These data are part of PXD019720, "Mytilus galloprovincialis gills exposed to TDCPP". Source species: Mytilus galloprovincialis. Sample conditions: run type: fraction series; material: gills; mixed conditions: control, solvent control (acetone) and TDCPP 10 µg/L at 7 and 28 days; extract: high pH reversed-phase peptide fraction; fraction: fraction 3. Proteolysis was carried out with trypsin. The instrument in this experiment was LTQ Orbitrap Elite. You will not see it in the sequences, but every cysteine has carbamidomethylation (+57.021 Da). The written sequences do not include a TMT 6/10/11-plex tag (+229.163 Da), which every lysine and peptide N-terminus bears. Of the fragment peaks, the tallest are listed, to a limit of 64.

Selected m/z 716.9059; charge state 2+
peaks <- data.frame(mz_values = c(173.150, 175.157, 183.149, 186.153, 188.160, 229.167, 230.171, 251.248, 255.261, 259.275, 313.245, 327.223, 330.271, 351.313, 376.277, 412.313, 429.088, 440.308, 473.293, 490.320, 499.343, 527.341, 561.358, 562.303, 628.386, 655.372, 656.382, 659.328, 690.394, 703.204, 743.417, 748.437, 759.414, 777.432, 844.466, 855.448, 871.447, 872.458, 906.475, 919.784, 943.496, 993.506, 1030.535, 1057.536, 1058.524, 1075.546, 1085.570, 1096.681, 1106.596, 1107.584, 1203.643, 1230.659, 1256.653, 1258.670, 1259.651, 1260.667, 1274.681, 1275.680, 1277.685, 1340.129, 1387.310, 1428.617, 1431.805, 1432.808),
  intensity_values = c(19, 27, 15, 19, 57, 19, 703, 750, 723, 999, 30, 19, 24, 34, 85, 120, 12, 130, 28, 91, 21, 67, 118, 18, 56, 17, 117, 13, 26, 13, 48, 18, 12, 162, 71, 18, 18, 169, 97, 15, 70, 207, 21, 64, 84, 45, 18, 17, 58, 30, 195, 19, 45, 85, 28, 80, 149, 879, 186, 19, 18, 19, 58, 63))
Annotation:
230.171 → whole tag
993.506 → y7
872.458 → b6
777.432 → y5
440.308 → b2
412.313 → a2
561.358 → y3
656.382 → b4
906.475 → y6
490.320 → y2
376.277 → y1
844.466 → a6
943.496 → b7
527.341 → b3
1057.536 → b8
1432.808 → parent
1106.596 → y8
628.386 → a4
743.417 → b5
473.293 → y2-NH3
690.394 → y4
499.343 → a3
327.223 → b1
Candidates:
1. PISESEANK [very strong, 99%]
Calculated monoisotopic mass: 1431.7975 Da | Error: -0.2 ppm | Matched intensity: 35% | Bond coverage: 8 of 8 | Protein: Sulfhydryl light chain (MGAL_10B003648, A0A8B6FBT9) | Location: 2-10 | Species: Mytilus galloprovincialis | Order taken from the database: none